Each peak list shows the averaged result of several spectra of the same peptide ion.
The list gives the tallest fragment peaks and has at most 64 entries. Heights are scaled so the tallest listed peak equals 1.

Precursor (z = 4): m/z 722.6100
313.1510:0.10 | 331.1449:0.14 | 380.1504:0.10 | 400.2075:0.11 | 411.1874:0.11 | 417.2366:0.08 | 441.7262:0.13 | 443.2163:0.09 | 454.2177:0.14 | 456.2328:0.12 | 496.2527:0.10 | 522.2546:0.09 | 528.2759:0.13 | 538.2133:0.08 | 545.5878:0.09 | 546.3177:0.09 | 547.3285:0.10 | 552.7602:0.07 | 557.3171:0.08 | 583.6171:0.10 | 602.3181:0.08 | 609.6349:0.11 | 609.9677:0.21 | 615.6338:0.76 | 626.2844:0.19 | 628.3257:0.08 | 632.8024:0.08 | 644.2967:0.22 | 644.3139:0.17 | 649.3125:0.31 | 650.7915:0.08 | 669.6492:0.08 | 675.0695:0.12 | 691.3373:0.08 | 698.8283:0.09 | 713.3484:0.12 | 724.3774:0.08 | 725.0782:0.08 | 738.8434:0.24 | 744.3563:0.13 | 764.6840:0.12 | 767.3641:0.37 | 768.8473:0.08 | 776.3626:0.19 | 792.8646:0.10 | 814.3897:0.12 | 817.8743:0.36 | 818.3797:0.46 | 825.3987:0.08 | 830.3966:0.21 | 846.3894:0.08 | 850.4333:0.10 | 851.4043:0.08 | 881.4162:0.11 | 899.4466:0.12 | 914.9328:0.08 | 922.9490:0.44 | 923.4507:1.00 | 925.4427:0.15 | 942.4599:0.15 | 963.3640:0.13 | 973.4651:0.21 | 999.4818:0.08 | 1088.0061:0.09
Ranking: {"ASAAVQGQTQTPLTGSQQAYEHSSSKPK": "90%"}
Calculated monoisotopic mass: 2886.4108 Da; Bond coverage: 11 of 27
Peak identities: 546.32 is y(5), 899.45 is y(8) +EHS, 738.84 is y(13)^2, 767.36 is y(14)^2 +G, 817.87 is y(15)^2 +T, 545.59 is y(15)^3, 922.95 is y(17)^2 +PL, 615.63 is y(17)^3, 973.47 is y(18)^2 +T, 649.31 is y(18)^3, 1088.01 is y(20)^2 +TQ, 400.21 is b(5), 528.28 is b(6) +Q, 713.35 is b(8) +GQ, 814.39 is b(9) +T, 942.46 is b(10) +Q, 881.42 is y(8)-H2O, 925.44 is b(10)-NH3, 456.23 is internal PLTGS, 818.38 is y(15)^2 M+1

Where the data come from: Organism of origin: Zea mays. How were the ions fragmented? By CID.